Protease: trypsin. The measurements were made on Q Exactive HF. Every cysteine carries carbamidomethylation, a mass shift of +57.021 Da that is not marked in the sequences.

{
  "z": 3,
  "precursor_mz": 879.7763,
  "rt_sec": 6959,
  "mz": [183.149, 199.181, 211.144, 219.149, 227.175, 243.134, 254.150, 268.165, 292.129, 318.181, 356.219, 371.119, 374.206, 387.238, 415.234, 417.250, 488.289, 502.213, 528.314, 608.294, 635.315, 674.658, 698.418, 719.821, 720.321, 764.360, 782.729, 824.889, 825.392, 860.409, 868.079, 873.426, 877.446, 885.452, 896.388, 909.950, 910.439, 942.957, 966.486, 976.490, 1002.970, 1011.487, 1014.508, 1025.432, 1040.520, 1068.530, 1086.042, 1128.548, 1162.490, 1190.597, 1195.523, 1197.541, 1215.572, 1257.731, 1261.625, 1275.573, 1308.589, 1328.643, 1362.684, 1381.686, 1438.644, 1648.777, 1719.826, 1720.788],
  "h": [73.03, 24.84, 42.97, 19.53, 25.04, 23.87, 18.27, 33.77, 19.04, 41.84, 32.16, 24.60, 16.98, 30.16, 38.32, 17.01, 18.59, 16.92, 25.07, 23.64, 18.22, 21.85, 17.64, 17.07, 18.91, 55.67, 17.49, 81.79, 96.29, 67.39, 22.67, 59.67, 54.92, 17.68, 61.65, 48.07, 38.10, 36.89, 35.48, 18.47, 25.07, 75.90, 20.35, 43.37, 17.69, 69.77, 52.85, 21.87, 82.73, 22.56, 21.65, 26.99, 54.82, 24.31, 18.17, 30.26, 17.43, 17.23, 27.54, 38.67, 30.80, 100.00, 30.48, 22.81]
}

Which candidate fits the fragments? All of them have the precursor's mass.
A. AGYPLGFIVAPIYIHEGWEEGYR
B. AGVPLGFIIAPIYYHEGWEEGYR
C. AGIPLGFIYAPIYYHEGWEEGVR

AGYPLGFIVAPIYIHEGWEEGYR, option A.

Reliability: confident
Ions assigned: 1648.78 = y13; 825.39 = y13 2+ 13C; 1162.49 = y9; 824.89 = y13 2+; 1068.53 = y18 2+; 860.41 = y14 2+; 896.39 = y7; 909.95 = y15 2+; 1025.43 = y8; 318.18 = LGF internal; 415.23 = PLGF internal; 966.49 = y16 2+; 268.17 = PLG internal; 1438.64 = y11; 1719.83 = y14; 1275.57 = y10; 528.31 = PLGFI internal; 292.13 = b3; 720.32 = y11 2+ 13C; 782.73 = y20 3+; 719.82 = y11 2+; 417.25 = GFIV internal; 374.21 = YPL internal
Probably mixed in: ESGDLIHDAQELISNHLETVMER [z=3] - 502.21 = b5; 635.32 = y5; 764.36 = y6; 877.45 = y7; 1014.51 = y8; 1128.55 = y9; 1195.52 = b11; 1215.57 = y10